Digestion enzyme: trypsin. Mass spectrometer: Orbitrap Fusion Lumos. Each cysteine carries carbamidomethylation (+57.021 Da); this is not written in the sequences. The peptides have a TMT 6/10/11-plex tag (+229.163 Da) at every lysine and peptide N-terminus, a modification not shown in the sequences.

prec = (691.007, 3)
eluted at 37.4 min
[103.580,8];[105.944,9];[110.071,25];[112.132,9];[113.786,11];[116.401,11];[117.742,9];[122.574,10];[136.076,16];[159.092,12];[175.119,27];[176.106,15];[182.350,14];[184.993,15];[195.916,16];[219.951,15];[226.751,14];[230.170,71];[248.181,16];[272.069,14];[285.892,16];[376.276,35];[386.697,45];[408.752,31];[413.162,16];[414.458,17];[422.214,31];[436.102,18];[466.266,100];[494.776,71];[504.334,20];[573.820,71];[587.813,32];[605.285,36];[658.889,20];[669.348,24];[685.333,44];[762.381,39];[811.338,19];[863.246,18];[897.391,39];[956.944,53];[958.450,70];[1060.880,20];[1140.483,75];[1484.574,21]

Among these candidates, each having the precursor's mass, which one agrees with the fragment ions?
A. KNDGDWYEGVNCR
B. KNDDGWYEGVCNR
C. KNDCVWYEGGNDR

Chosen: B (KNDDGWYEGVCNR). Matched b and y ions stand at 9 for A, 11 for B and 3 for C.

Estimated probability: 99%
Fragment annotation:
175.119 → y1+
605.285 → y5+
897.391 → y7+
1140.483 → y9+
1484.574 → y12+
408.752 → b3++
466.266 → b4++
494.776 → b5++
587.813 → b6++
669.348 → b7++
762.381 → b9++
685.333 → precursor-NH3+++
136.076 → Y immonium
159.092 → W immonium
230.170 → whole tag